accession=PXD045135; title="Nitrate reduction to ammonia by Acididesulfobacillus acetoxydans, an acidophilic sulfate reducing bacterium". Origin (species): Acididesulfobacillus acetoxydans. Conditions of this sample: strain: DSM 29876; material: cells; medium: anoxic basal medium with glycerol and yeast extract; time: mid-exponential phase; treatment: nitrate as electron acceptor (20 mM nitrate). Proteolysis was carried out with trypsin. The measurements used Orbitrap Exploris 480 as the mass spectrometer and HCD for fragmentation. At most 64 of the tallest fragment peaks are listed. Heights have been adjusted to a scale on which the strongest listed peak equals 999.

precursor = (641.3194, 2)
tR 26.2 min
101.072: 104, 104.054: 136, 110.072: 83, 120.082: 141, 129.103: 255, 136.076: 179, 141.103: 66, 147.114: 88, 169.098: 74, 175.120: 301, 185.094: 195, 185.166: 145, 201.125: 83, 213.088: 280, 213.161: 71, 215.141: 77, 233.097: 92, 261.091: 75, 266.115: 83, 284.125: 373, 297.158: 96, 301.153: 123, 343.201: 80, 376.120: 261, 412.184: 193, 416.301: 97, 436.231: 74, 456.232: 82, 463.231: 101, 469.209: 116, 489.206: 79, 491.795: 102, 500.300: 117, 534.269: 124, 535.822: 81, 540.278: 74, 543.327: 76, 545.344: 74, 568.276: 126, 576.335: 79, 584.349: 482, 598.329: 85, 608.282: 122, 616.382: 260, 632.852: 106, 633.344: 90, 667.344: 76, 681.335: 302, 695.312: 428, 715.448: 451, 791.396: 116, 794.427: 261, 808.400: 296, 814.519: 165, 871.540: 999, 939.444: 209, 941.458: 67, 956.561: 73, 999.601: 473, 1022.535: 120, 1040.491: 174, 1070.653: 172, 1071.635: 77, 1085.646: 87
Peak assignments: 175.120 -> y1 +R, 436.231 -> y3 +FN, 608.282 -> y5 +GD, 695.312 -> y6 +S, 808.400 -> y7 +I, 939.444 -> y8 +M, 1040.491 -> y9 +T, 343.201 -> b4, 456.232 -> b5-H2O, 101.072 -> a2, 104.054 -> immonium M, 120.082 -> immonium F
Proposed sequence: AGITMISGDFNR (99%)
Modifications: none; Matched intensity: 20%; Backbone bonds with an ion: 7 of 11; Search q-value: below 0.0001; Protein: Methylase involved in ubiquinone/menaquinone biosynthesis (DEACI_1738, A0A8S0XZV2); Protein positions: 195-206; Observed mass: 1280.624 Da; Residues the ladder does not order: A1-I3, G8-D9, F10-N11